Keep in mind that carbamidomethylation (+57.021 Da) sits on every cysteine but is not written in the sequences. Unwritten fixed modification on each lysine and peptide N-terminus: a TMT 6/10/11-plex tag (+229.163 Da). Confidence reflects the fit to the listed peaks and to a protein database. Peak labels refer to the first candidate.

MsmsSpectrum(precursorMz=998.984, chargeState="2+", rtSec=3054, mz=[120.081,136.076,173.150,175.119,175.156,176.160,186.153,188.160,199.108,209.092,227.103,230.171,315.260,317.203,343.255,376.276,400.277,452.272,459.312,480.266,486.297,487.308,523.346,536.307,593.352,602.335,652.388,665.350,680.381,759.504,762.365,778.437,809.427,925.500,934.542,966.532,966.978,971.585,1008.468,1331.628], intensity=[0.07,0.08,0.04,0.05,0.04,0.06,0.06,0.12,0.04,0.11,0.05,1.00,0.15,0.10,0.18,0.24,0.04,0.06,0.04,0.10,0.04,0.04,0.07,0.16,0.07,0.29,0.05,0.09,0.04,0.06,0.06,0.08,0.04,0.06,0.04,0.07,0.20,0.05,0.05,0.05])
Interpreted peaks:
  376.276 y1+
  536.307 y2+
  665.350 y3+
  778.437 y4+
  925.500 y5+
  343.255 b1+
  400.277 b2+
  487.308 b3+
  602.335 b4+
  762.365 b5+
  1331.628 y8-CH4SO+
  1008.468 b7-CH4SO+
  315.260 a1+
  459.312 a3+
  120.081 imm. F
  136.076 imm. Y
  230.171 tag ion
Plausible peptides:
1. LGSDCM[+15.9949]YFLECK (high)
Formula: C81[13C]8H139N17[15N]2O26S3; Bond coverage: 10 of 11; Protein: E3 ubiquitin-protein ligase RNF14 (Rnf14, Q9JI90); Position in protein: 229-240; Taxon: Mus musculus; Observed mass: 1995.953 Da; Order not shown by the fragments: M6-Y7

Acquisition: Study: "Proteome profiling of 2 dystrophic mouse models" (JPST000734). Derived from Mus musculus. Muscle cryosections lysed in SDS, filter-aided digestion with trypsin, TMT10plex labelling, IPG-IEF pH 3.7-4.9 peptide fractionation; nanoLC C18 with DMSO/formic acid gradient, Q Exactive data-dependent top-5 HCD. Recorded for this sample: strain: C57BL/6 background; material: tibialis anterior muscle; health: mixed: healthy and Duchenne muscular dystrophy models; time: 16 weeks of age; multiplexed genotypes: wild type, mdx, mdx52 (3 mice each); fraction: IEF fraction 37. Proteins were digested with trypsin. Precursors were fragmented using HCD; instrument: Q Exactive.